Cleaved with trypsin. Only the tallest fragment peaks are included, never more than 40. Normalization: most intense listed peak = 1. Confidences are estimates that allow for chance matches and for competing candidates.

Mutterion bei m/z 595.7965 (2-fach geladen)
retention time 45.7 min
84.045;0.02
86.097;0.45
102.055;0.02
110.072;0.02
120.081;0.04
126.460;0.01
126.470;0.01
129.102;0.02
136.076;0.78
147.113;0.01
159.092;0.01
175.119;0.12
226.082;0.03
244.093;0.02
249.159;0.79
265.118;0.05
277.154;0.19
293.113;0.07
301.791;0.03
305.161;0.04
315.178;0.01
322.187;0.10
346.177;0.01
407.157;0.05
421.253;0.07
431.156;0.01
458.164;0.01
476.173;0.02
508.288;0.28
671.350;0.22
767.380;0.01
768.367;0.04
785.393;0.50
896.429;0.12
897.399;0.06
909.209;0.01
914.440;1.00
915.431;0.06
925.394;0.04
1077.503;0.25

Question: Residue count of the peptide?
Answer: Residues: 9.

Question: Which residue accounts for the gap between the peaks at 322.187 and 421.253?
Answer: It works out to 99.066, which fits valine (V) (residue mass 99.068).

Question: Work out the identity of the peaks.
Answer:
175.119 → y1
322.187 → y2
421.253 → y3
508.288 → y4
671.350 → y5
785.393 → y6
914.440 → y7
1077.503 → y8
277.154 → b2
305.161 → y2-NH3
767.380 → y6-H2O
768.367 → y6-NH3
896.429 → y7-H2O
249.159 → a2
226.082 → internal EN-H2O
244.093 → internal EN
265.118 → internal YE-CO
293.113 → internal YE
407.157 → internal YEN
84.045 → immonium E-H2O
86.097 → immonium L/I
102.055 → immonium E
120.081 → immonium F
136.076 → immonium Y

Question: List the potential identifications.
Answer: LYENYSVFR - high, 99%